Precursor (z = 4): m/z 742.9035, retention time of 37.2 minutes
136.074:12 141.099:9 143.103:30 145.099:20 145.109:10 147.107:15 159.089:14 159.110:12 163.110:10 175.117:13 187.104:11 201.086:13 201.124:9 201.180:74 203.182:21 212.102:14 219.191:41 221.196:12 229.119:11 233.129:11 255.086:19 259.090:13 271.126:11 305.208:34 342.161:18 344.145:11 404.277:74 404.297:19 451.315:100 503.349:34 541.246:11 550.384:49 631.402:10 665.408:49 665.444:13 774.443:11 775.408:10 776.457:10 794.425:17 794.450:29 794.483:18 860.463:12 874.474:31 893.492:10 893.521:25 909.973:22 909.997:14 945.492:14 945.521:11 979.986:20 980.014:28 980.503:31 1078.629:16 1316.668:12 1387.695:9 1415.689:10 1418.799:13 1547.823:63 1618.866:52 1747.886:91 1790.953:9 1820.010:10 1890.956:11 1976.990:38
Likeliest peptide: [iTRAQ8plex]-VVQQYRPGWEAEAASVVEDVK[iTRAQ8plex]
Certainty: almost certain
Not ruled out: -
Modifications: an iTRAQ 8-plex tag on the N-terminus and an iTRAQ 8-plex tag on K21; Monoisotopic mass: 2967.5915 Da; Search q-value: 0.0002; From protein: Trans-cinnamate 4-monooxygenase (Ahy_B07g087320, A0A444YBS5); Organism: Arachis hypogaea; Observed mass: 2967.585 Da
What each peak is:
451.315  y1+
550.384  y2+
665.408  y3+
794.450  y4+
893.521  y5+
1890.956  y15+
404.277  b1+
503.349  b2+
631.402  b3+
1078.629  b6+
1418.799  b9+
1547.823  b10+
1618.866  b11+
1747.886  b12+
874.474  b12++
909.973  b13++
945.492  b14++
1976.990  b15+
776.457  y4-H2O+
980.014  b15-H2O++
980.503  b15-NH3++
201.086  internal EA
201.124  internal VE-CO
229.119  internal VE
344.145  internal VED
136.074  imm Y
305.208  tag ion

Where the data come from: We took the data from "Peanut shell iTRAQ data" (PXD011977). The sample was prepared from Arachis hypogaea. Conditions of this sample: run type: fraction series; material: shell; extract: high-pH reversed-phase peptide fraction; itraq channels: mixed treatment conditions. Proteolysis was carried out with trypsin. These spectra were measured on TripleTOF 5600.